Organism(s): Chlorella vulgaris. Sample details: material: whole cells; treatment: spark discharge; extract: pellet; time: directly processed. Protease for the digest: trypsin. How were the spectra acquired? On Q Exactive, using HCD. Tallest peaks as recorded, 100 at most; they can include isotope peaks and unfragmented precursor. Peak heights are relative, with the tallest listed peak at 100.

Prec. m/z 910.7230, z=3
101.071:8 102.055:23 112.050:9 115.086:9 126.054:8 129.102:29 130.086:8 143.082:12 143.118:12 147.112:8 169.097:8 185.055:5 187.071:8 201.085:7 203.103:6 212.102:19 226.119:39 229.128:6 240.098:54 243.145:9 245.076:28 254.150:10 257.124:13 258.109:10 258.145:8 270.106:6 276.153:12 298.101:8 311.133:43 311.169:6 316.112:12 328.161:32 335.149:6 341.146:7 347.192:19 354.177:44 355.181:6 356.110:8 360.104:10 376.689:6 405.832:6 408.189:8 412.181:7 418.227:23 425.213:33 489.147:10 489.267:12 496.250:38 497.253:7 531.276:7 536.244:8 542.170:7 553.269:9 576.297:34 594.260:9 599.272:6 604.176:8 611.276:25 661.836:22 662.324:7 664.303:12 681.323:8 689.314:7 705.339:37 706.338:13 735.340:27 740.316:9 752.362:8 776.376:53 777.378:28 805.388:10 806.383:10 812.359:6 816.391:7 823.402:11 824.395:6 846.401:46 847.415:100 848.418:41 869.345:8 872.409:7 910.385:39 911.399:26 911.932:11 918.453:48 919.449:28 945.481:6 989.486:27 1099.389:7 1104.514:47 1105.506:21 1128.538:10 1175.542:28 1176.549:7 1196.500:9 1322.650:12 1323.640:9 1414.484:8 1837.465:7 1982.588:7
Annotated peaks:
101.071: immonium Q
102.055: immonium E
115.086: internal AA-CO
129.102: y1-H2O
130.086: y1-NH3
143.082: internal AA
147.112: y1
169.097: internal AP
187.071: internal AD
201.085: internal EA
226.119: internal PQ
229.128: a2
240.098: b2-NH3
245.076: internal DE
257.124: b2
258.109: internal AAD
258.145: y2-H2O
276.153: y2
298.101: internal ADE-H2O
311.133: b3-NH3
316.112: internal ADE
328.161: b3
347.192: y3
354.177: internal PQQ
355.181: internal PQQ iso1
360.104: internal EDD
408.189: b4-NH3
418.227: y4
425.213: b4
489.147: internal DEED
489.267: y5
496.250: internal PQQAA
497.253: internal PQQAA iso1
536.244: b5-NH3
553.269: b5
576.297: y6
611.276: internal PQQAAD
664.303: b6-NH3
681.323: b6
705.339: y7
706.338: y7 iso1
735.340: b7-NH3
752.362: b7
776.376: y8
777.378: y8 iso1
805.388: b8-H2O
806.383: b8-NH3
823.402: b8
847.415: y9
848.418: y9 iso1
918.453: y10
919.449: y10 iso1
989.486: y11
1104.514: y12
1175.542: y13
1176.549: y13 iso1
1196.500: b11
Peptide candidates:
* [Carbamidomethyl]-QAAPQQAADEEDDEADAAAAESAAAEK [40%]
Measured neutral mass: 2729.147 Da